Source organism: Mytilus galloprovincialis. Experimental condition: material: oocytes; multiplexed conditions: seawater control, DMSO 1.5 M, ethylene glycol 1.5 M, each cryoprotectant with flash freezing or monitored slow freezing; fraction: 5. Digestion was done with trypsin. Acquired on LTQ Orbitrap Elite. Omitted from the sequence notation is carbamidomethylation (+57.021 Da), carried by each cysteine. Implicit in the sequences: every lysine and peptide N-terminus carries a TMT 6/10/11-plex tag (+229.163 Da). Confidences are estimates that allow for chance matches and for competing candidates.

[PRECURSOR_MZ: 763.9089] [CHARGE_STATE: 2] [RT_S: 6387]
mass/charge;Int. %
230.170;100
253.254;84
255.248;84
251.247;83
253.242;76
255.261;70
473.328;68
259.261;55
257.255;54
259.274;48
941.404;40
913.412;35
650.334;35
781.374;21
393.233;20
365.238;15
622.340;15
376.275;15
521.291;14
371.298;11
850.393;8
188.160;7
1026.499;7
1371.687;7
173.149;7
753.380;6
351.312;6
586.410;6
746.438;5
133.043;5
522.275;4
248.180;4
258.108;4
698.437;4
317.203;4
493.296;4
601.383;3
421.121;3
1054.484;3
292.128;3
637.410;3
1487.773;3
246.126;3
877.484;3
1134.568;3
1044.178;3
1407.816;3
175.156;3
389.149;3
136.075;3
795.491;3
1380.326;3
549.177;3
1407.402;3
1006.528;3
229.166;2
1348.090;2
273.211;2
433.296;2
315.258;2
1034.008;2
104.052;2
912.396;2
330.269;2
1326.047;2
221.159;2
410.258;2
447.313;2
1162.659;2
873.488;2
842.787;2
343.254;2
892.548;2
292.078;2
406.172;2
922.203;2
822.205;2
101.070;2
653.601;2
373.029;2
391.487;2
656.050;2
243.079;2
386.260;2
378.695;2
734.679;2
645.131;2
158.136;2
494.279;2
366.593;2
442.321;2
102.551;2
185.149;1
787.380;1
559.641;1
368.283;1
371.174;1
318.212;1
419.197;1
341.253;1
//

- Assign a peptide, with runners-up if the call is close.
  1) YQEMCIPK (prob. 99%)

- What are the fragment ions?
  376.275 y1; 473.328 y2; 586.410 y3; 746.438 y4; 877.484 y5; 1006.528 y6; 393.233 b1; 521.291 b2; 650.334 b3; 781.374 b4; 941.404 b5; 1054.484 b6; 365.238 a1; 493.296 a2; 622.340 a3; 753.380 a4; 913.412 a5; 1026.499 a6; 371.174 int CIP; 389.149 int QEM; 421.121 int EMC; 549.177 int QEMC; 101.070 Q immonium; 104.052 M immonium; 133.043 C(cam) immonium; 136.075 Y immonium; 230.170 whole tag

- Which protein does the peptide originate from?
  protein-tyrosine-phosphatase (MGAL_10B063525, A0A8B6HSU3), residues 760 to 767.

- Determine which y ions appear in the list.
  y1, y2, y3, y4, y5 and y6.